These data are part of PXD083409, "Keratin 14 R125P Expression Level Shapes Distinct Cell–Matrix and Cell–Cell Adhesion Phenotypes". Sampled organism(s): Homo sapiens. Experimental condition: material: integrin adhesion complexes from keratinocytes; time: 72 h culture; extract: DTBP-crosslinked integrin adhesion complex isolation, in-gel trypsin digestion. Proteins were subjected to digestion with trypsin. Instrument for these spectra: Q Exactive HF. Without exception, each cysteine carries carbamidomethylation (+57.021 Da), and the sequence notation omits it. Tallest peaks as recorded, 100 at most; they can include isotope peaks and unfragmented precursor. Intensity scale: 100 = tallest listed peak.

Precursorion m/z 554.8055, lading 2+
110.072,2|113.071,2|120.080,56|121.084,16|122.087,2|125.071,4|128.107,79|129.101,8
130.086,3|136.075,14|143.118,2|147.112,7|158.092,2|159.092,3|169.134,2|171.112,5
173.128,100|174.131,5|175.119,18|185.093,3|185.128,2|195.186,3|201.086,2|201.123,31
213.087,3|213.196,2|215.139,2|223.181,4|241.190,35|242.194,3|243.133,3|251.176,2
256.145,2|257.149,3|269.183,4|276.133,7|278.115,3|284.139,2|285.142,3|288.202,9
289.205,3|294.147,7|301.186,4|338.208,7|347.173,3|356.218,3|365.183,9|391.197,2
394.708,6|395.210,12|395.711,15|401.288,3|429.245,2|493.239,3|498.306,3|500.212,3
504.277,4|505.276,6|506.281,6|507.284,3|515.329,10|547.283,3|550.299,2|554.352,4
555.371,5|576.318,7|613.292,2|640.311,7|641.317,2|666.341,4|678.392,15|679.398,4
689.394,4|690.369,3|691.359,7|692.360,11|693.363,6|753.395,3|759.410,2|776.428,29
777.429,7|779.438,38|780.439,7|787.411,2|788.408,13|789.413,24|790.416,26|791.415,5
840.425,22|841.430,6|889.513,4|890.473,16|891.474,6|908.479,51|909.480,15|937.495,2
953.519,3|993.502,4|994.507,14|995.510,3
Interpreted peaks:
Imm-Y	136.075
y1-NH3+	158.092
a2+	173.128
a2+ iso1	174.131
y1+	175.119
b2+	201.123
y2+	288.202
y2+ iso1	289.205
internal-YNL	391.197
y3+	401.288
y4-NH3+	498.306
internal-YNLL	504.277
y4+	515.329
y5+	678.392
y5+ iso1	679.398
y6+	779.438
y6+ iso1	780.439
y7-H2O+	890.473
y7-H2O+ iso1	891.474
y7+	908.479
y7+ iso1	909.480
Best candidate: SLETYNLLR
Assignment confidence: 99%
Chemical formula: C49H81N13O16
Precursor error: +3.6 ppm
Intensity explained: 37%
Cleavages seen: 7 of 8
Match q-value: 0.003
Organism: Homo sapiens
Peptide ends: one end was not made by the enzyme
Stretches of unproven order: S1-L2